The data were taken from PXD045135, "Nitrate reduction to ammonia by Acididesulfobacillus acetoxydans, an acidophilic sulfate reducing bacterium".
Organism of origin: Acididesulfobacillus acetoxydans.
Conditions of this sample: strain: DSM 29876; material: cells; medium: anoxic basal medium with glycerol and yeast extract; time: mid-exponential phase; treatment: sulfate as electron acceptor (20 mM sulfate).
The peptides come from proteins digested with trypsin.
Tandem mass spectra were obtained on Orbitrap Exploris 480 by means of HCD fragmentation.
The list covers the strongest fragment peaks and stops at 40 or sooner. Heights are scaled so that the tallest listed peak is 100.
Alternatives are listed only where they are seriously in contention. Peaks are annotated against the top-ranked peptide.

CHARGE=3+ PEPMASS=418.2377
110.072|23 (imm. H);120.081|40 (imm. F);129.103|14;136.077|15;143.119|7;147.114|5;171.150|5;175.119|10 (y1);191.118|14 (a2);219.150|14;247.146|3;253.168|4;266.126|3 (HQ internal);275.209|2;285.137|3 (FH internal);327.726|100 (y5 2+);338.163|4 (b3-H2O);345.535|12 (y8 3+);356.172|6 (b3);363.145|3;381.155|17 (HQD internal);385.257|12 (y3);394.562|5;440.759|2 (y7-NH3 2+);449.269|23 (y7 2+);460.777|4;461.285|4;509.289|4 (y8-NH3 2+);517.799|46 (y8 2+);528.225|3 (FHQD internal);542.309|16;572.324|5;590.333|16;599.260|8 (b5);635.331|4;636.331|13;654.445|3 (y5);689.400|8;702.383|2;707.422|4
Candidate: AFHQDIRPLR, 99%
Theoretical neutral mass: 1251.6836 Da
Error: +6.1 ppm
Bond coverage: 5 of 9
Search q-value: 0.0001
Neutral mass: 1251.691 Da
Residues the ladder does not order: A1-F2, Q4-D5, I6-R7, P8-L9